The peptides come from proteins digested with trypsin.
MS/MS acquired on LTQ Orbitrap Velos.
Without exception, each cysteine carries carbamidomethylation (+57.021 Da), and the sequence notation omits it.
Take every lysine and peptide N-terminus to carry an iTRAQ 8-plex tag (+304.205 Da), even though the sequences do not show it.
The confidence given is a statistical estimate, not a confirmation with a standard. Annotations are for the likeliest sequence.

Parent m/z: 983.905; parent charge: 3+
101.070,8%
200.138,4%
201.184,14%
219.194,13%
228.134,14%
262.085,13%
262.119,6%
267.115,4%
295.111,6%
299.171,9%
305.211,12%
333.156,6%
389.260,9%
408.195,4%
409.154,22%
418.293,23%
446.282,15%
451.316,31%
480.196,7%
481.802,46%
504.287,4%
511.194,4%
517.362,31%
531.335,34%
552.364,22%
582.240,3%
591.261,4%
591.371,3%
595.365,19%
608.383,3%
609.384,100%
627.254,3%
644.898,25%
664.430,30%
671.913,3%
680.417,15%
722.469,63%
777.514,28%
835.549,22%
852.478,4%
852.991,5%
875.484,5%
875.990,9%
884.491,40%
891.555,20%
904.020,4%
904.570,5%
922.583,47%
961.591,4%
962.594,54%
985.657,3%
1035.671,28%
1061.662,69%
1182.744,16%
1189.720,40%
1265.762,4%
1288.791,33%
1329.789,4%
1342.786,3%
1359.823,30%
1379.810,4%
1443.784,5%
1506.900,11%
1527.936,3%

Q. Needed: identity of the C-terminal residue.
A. That is lysine (K).

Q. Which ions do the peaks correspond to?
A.
mz,ion
101.070,immonium Q
200.138,IN-CO internal
228.134,IN internal
262.085,NM(+15.99) internal
262.119,FN internal
267.115,M(+15.99)F-CO internal
295.111,M(+15.99)F internal
299.171,INA internal
305.211,tag ion
333.156,AFN internal
408.195,M(+15.99)FL internal
409.154,FNM(+15.99) internal
418.293,b1
451.316,y1
517.362,b2
552.364,y2
591.371,y3-H2O
609.384,y3
664.430,b3
722.469,y4
777.514,b4
835.549,y5
891.555,b5
904.570,y6-H2O
922.583,y6
962.594,b6
1035.671,y7
1061.662,b7
1182.744,y8
1189.720,b8
1288.791,b9
1342.786,b10-NH3
1359.823,b10
1379.810,y10-CH4SO
1506.900,b11

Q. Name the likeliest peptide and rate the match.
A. LVFINAVQVAFNM(+15.99)FLSLIGTK, 99%

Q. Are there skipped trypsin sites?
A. None.

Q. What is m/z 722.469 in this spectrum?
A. For m/z 722.469, the assignment is y4: the last 4 residues (IGTK), charge 1+.

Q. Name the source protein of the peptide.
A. Uncharacterized protein (PTTT1_LOCUS11382, A0A8J9S2M5), residues 106 to 126.